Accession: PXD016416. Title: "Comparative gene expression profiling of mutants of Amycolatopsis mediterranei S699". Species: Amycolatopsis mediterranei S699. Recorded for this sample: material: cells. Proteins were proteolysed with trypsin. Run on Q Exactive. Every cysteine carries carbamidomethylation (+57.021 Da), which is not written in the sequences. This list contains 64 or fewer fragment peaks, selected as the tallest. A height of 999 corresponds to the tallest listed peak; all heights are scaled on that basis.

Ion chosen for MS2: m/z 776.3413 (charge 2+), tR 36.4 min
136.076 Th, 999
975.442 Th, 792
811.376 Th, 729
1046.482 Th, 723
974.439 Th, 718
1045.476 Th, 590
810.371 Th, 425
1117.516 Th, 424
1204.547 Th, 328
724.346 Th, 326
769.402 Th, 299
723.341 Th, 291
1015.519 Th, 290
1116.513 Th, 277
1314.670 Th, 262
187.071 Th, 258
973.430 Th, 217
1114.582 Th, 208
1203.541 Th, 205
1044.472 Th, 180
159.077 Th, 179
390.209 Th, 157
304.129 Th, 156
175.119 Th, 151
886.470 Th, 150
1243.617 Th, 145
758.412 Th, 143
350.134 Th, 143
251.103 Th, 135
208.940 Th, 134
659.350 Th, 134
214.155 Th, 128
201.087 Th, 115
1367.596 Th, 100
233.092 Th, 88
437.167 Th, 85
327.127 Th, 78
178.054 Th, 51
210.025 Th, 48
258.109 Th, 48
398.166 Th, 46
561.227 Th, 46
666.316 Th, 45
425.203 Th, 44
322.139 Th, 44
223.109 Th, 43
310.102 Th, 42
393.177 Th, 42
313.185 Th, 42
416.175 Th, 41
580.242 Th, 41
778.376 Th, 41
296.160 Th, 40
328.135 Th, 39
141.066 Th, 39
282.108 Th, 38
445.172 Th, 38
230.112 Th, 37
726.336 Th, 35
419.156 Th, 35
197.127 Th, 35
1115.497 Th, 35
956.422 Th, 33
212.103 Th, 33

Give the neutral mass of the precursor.
It comes to 1550.668 Da, via (m/z − 1.00728) × 2.

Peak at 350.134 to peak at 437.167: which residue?
The residue mass of serine (S) is 87.032, which matches the gap of 87.033.

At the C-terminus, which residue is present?
The residue is arginine (R).

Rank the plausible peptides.
- GEYSAAYSGFEGSAR [near certain, 99%]

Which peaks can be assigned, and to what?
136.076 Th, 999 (immonium Y)
975.442 Th, 792 (n/a)
811.376 Th, 729 (n/a)
1046.482 Th, 723 (n/a)
974.439 Th, 718 (n/a)
1045.476 Th, 590 (n/a)
810.371 Th, 425 (y8+)
1117.516 Th, 424 (n/a)
1204.547 Th, 328 (n/a)
724.346 Th, 326 (n/a)
769.402 Th, 299 (n/a)
723.341 Th, 291 (y7+)
1015.519 Th, 290 (n/a)
1116.513 Th, 277 (n/a)
1314.670 Th, 262 (n/a)
187.071 Th, 258 (b2+)
973.430 Th, 217 (y9+)
1114.582 Th, 208 (n/a)
1203.541 Th, 205 (n/a)
1044.472 Th, 180 (y10+)
159.077 Th, 179 (a2+)
390.209 Th, 157 (y4+)
304.129 Th, 156 (n/a)
175.119 Th, 151 (y1+)
886.470 Th, 150 (n/a)
1243.617 Th, 145 (n/a)
758.412 Th, 143 (n/a)
350.134 Th, 143 (b3+)
251.103 Th, 135 (n/a)
208.940 Th, 134 (n/a)
659.350 Th, 134 (n/a)
214.155 Th, 128 (n/a)
201.087 Th, 115 (n/a)
1367.596 Th, 100 (n/a)
233.092 Th, 88 (n/a)
437.167 Th, 85 (b4+)
327.127 Th, 78 (n/a)
178.054 Th, 51 (n/a)
210.025 Th, 48 (n/a)
258.109 Th, 48 (n/a)
398.166 Th, 46 (n/a)
561.227 Th, 46 (b6-H2O+)
666.316 Th, 45 (y6+)
425.203 Th, 44 (n/a)
322.139 Th, 44 (a3+)
223.109 Th, 43 (n/a)
310.102 Th, 42 (n/a)
393.177 Th, 42 (int YSAA)
313.185 Th, 42 (n/a)
416.175 Th, 41 (n/a)
580.242 Th, 41 (n/a)
778.376 Th, 41 (n/a)
296.160 Th, 40 (n/a)
328.135 Th, 39 (n/a)
141.066 Th, 39 (n/a)
282.108 Th, 38 (n/a)
445.172 Th, 38 (n/a)
230.112 Th, 37 (int SAA)
726.336 Th, 35 (n/a)
419.156 Th, 35 (b4-H2O+)
197.127 Th, 35 (n/a)
1115.497 Th, 35 (y11+)
956.422 Th, 33 (n/a)
212.103 Th, 33 (int SAA-H2O)

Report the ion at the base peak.
The identity of the m/z 136.076 peak is immonium Y: the immonium ion of tyrosine.

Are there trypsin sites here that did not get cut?
No site was missed.